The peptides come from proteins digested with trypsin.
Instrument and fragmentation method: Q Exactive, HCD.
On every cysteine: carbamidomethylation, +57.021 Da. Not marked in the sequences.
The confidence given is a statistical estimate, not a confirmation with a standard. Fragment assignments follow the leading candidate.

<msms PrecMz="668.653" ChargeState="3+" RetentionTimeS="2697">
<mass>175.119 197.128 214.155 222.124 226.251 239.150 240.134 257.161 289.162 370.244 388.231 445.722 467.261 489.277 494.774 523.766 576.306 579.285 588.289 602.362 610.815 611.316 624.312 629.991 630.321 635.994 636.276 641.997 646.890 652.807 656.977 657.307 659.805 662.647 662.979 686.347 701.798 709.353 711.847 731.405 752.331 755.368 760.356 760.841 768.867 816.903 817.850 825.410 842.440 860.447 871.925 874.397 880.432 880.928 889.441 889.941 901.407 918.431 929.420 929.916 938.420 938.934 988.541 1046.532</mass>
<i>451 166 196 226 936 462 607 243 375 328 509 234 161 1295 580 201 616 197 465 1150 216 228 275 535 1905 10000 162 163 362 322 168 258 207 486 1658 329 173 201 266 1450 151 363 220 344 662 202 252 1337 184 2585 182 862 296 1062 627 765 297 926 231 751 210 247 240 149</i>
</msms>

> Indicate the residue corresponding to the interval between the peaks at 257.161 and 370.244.
The gap comes to 113.083. The residue that fits is leucine or isoleucine (L/I), residue mass 113.084.

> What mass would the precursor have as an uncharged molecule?
M = (m/z − 1.00728) × 3 = 2002.937 Da.

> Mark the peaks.
y1: 175.119
b2-H2O: 239.150
b2-NH3: 240.134
b2: 257.161
y2: 289.162
b3: 370.244
y3: 388.231
b4-NH3: 467.261
y4: 489.277
y8 2+: 494.774
b9-H3PO4 2+: 523.766
y9 2+: 576.306
b10-H3PO4 2+: 588.289
y5: 602.362
y10-H3PO4 2+: 610.815
y10-H3PO4 2+ iso1: 611.316
precursor-H3PO4 3+: 635.994
b11-H3PO4 2+: 652.807
y10 2+: 659.805
precursor-H2O 3+: 662.647
precursor-NH3 3+: 662.979
b6: 686.347
b11 2+: 701.798
b12-H3PO4 2+: 709.353
y12-H3PO4 2+: 711.847
y6: 731.405
b7-H3PO4: 755.368
y12 2+: 760.841
y13-H3PO4 2+: 768.867
y13 2+: 817.850
y14-H3PO4 2+: 825.410
y7-H2O: 842.440
y7: 860.447
y14 2+: 874.397
y15-H3PO4 2+: 889.441
y15-H3PO4 2+ iso1: 889.941
b8-H3PO4: 918.431
y15-H2O 2+: 929.420
y15-NH3 2+: 929.916
y15 2+: 938.420
y8: 988.541
b9-H3PO4: 1046.532

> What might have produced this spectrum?
KQLNSDS[Phospho]YKEELTVNR - almost certain

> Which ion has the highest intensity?
The peak at m/z 635.994 belongs to precursor-H3PO4 3+, i.e. the whole peptide after loss of phosphoric acid.

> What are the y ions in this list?
y1, y2, y3, y4, y5, y6, y7, y8, y9, y10, y12, y13, y14 and y15.